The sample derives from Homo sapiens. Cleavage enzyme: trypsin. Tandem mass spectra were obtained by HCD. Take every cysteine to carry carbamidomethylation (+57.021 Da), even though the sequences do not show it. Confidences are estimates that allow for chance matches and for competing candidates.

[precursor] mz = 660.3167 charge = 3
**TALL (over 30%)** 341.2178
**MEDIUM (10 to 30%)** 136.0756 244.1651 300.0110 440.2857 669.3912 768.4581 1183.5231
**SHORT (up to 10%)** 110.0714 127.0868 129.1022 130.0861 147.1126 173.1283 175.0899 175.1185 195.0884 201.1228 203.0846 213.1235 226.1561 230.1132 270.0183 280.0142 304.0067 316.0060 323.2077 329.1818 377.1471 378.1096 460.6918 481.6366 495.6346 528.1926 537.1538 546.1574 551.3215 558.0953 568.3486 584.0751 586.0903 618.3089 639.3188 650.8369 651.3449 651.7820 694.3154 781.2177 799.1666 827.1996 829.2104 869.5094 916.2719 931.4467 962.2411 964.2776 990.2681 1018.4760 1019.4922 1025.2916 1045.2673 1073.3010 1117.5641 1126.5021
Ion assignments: 147.1126 -> y_1, 244.1651 -> y_2, 341.2178 -> y_3, 440.2857 -> y_4, 568.3486 -> y_5, 669.3912 -> y_6, 768.4581 -> y_7, 869.5094 -> y_8, 129.1022 -> y_1-18, 130.0861 -> y_1-17, 226.1561 -> y_2-18, 323.2077 -> y_3-18, 551.3215 -> y_5-17, 173.1283 -> internal TV-28, 201.1228 -> internal TV, 230.1132 -> internal TQ, 329.1818 -> internal VTQ, 136.0756 -> Imm-Y
Sequence: [+43.0058]-DRMEEKDYTVTQVPPK [90%]
Mods: carbamylation on the N-terminus
Molecular formula: C84H135N23O30S
Calculated monoisotopic mass: 1977.9466 Da
Bonds covered: 8 of 15
Source protein: BTB/POZ domain-containing protein KCTD17 (KCTD17, Q8N5Z5)
Protein positions: 119-134
Species: Homo sapiens
Order taken from the database: D1-Y8